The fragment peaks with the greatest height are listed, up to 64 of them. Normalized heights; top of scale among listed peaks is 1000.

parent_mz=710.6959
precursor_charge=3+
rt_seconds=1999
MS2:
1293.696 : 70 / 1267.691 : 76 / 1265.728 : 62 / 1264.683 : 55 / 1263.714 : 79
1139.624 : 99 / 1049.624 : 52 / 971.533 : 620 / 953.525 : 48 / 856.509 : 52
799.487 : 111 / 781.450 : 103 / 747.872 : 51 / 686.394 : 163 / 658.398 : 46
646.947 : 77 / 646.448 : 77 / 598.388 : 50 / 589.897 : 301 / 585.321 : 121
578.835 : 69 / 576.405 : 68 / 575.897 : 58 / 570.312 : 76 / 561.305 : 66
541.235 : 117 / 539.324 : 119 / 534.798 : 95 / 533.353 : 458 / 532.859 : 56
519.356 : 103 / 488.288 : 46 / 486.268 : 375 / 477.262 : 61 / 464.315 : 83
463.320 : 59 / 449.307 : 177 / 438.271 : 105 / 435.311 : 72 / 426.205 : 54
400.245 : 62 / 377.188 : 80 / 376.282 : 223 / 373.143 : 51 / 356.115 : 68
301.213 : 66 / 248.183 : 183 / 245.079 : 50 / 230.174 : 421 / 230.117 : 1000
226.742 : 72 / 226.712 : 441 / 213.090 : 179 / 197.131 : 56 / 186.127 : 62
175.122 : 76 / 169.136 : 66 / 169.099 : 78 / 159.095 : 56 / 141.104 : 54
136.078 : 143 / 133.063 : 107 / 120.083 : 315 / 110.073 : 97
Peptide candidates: {"[TMT6plex]-AHTFLGDPAQEDEIFPN": "99%"}
Mass error: +18.3 ppm
Share of listed intensity explained: 57%
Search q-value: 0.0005
Neutral mass: 2129.066 Da
Peptide ends: one end was not made by the enzyme
Order taken from the database: E11-I14
Peak identities: 110.07: Imm-H, 120.08: Imm-F, 133.06: y1, 141.10: int(PA-28), 169.10: int(PA), 213.09: y2-17, 230.12: y2, 230.17: intact tag, 245.08: int(ED), 301.21: b1, 373.14: int(QED), 377.19: y3, 400.25: b5^2+, 426.21: int(PAQE), 438.27: b2, 477.26: b7-18^2+, 486.27: b7^2+, 534.80: b8^2+, 539.32: b3, 541.24: int(PAQED), 561.31: b9-18^2+, 570.31: b9^2+, 658.40: a4, 686.39: b4, 747.87: b12-17^2+, 799.49: b5, 856.51: b6, 953.53: b7-18, 971.53: b7, 1139.62: b9, 1267.69: b10

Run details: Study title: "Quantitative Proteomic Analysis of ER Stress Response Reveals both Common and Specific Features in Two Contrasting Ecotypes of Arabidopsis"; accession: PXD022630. The sample comes from Arabidopsis thaliana. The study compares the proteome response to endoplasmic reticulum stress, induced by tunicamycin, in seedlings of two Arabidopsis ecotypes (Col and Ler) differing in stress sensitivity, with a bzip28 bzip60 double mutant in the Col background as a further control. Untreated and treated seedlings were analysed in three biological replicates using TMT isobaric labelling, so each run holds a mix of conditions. Sample conditions: material: whole seedlings. Digestion: trypsin. Instrument: Q Exactive, HCD.